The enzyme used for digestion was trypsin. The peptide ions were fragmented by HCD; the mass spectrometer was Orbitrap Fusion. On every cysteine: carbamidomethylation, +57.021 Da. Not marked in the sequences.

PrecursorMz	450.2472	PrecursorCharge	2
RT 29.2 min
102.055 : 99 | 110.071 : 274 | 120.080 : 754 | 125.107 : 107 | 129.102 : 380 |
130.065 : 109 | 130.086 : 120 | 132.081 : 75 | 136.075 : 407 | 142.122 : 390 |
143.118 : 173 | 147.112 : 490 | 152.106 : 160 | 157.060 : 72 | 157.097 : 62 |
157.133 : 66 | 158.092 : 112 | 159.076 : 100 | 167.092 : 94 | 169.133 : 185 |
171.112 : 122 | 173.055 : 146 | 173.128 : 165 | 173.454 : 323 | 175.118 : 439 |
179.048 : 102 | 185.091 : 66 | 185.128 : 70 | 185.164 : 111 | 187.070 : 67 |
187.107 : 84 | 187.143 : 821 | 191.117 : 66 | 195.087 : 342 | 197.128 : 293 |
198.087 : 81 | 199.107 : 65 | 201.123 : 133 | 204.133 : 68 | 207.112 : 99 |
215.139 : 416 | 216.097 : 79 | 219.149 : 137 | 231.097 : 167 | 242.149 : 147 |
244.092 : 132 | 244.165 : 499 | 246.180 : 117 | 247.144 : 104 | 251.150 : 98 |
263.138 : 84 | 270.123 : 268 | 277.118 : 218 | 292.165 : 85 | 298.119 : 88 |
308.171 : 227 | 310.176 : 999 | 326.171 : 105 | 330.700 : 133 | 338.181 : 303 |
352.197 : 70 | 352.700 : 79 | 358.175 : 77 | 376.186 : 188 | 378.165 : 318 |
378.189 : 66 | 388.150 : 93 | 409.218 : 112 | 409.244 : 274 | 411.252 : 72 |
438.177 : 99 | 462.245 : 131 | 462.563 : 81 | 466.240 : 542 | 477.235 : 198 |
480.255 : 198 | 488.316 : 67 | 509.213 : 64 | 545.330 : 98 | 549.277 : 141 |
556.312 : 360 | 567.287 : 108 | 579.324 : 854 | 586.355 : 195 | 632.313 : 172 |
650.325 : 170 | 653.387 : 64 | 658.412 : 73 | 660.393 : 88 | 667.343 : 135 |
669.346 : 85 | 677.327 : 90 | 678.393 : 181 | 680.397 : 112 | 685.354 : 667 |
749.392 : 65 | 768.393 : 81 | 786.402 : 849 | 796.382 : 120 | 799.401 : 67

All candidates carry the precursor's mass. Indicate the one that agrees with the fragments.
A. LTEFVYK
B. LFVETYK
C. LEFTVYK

Answer: A

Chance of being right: 99%
Interpreted peaks: 102.055 [imm E] | 120.080 [imm F] | 129.102 [y1-H2O] | 130.086 [y1-NH3] | 136.075 [imm Y] | 147.112 [y1] | 187.143 [a2] | 197.128 [b2-H2O] | 215.139 [b2] | 292.165 [y2-H2O] | 310.176 [y2] | 326.171 [b3-H2O] | 358.175 [internal EFV-H2O] | 376.186 [internal EFV] | 378.165 [internal TEF] | 409.244 [y3] | 477.235 [internal TEFV] | 556.312 [y4] | 667.343 [y5-H2O] | 685.354 [y5] | 768.393 [y6-H2O] | 786.402 [y6]
Another precursor seems to contribute: GHLTASTVIQYR (3+, m/z 449.25): 175.118 [y1] | 195.087 [b2] | 308.171 [b3] | 338.181 [y2] | 409.218 [b4] | 466.240 [y3] | 480.255 [b5] | 567.287 [b6] | 579.324 [y4] | 678.393 [y5]